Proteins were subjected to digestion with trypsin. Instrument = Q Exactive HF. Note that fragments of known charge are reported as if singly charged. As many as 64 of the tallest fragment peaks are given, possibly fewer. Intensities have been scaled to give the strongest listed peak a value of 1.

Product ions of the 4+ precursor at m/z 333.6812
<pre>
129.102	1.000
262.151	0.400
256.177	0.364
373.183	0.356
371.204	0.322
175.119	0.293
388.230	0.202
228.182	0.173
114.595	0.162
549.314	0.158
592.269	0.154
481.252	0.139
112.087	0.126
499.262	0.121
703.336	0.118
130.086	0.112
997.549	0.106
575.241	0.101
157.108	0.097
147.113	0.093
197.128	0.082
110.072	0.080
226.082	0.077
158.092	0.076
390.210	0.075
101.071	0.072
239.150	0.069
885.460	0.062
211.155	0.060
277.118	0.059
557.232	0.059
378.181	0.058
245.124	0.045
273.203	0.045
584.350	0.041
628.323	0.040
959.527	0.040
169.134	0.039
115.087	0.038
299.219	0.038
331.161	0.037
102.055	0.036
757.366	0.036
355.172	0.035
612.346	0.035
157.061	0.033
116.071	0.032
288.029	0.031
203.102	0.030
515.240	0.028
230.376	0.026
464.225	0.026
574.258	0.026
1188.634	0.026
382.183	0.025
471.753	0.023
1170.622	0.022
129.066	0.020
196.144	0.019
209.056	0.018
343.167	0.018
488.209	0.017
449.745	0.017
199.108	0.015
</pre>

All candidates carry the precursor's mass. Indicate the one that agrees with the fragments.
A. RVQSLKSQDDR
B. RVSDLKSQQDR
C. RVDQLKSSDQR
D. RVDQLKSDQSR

Which one? D, RVDQLKSDQSR. Looking at matched b and y ions, we get 3 for A, 2 for B, 7 for C and 10 for D.

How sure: 99%
Fragment annotation: 262.15 y_2 | 256.18 b_2 | 373.18 y_3-NH3 | 371.20 b_3 | 175.12 y_1 | 228.18 a_2 | 592.27 y_5 | 481.25 y_8++ | 112.09 immonium R-NH3 | 499.26 b_4 | 703.34 y_6-NH3 | 575.24 y_5-NH3 | 157.11 y_1-H2O | 158.09 y_1-NH3 | 390.21 y_3 | 101.07 immonium Q | 239.15 b_2-NH3 | 245.12 y_2-NH3 | 584.35 a_5 | 331.16 internal KSD | 612.35 b_5 | 574.26 y_5-H2O | 471.75 b_8++ | 488.21 y_4-NH3